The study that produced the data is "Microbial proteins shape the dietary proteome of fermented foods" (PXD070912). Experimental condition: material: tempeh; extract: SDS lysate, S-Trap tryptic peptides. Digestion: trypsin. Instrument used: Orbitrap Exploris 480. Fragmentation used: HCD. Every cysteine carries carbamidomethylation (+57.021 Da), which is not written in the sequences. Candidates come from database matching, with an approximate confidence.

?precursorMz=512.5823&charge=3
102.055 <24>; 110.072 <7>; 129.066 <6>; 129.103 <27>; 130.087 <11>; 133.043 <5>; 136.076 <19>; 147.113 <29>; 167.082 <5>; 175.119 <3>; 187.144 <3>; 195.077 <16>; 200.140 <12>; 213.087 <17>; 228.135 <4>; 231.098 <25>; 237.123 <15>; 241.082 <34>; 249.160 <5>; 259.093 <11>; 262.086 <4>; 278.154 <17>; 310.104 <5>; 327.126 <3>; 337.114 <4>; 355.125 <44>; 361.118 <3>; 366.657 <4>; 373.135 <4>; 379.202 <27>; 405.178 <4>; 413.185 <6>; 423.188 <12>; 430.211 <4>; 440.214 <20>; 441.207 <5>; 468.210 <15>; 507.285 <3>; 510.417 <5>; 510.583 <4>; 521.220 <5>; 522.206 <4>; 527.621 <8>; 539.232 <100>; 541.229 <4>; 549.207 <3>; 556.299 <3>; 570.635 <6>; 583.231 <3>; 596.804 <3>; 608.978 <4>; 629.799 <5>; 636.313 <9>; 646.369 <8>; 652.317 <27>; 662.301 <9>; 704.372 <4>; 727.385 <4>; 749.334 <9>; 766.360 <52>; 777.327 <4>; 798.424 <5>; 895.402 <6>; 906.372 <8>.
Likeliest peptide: TYCAEIAHNISTR
Certainty: 90%
PTMs: only the fixed ones
Calculated monoisotopic mass: 1534.7198 Da
Explained intensity: 12%
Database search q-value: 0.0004
Neutral mass: 1534.725 Da
Stretches of unproven order: T1-Y2, A4-I6, H8-T12
Fragment matches: imm E at 102.055 | imm H at 110.072 | imm C(cam) at 133.043 | imm Y at 136.076 | y1 at 175.119 | a2 at 237.123 | y10^2 at 556.299 | y11^2 at 636.313 | y6 at 727.385 | y7 at 798.424